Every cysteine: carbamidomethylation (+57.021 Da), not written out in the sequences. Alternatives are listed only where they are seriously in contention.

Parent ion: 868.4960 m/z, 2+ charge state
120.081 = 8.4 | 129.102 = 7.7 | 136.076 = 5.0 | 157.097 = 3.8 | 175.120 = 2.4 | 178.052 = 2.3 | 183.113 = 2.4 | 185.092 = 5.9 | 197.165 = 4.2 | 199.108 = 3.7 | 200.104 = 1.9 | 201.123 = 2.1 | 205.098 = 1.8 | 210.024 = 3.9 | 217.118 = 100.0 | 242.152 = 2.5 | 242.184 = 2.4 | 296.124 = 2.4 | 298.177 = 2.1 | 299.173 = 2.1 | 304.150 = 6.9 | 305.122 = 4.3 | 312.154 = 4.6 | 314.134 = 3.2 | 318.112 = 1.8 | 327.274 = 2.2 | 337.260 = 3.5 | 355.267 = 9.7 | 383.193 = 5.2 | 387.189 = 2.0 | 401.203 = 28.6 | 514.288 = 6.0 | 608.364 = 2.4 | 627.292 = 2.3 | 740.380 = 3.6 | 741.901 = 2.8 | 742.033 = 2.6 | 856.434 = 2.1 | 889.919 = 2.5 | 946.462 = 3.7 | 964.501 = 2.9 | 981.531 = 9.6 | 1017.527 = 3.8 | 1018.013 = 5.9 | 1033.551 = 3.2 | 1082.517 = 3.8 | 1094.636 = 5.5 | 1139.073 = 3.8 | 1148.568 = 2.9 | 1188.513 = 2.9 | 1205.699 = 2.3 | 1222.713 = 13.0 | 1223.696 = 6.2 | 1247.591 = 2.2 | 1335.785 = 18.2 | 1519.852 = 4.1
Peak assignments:
* 217.118 = y2
* 304.150 = y3
* 401.203 = y4
* 514.288 = y5
* 242.184 = b2
* 355.267 = b3
* 1094.636 = b10
* 1222.713 = b11
* 1335.785 = b12
* 1519.852 = b14
* 199.108 = y2-H2O
* 383.193 = y4-H2O
* 337.260 = b3-H2O
* 1205.699 = b11-NH3
* 327.274 = a3
* 157.097 = internal PS-CO
* 185.092 = internal PS
* 298.177 = internal LPS
* 299.173 = internal GLQ
* 627.292 = internal PTLEEG
Call: KIIPTLEEGLQLPSPT (strong, 90%)
Modifications: none | Monoisotopic mass: 1734.9768 Da | Precursor mass error: +0.4 ppm | Bonds covered: 7 of 15 | Protein match: Heterogeneous nuclear ribonucleoprotein K (HNRNPK, P61978) | Residues: 103-118 | Species: Homo sapiens | Order not fixed by the main ion series: K1-I2, P4-L10, P15-T16

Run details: The origin of the sample is Homo sapiens. enzyme=trypsin.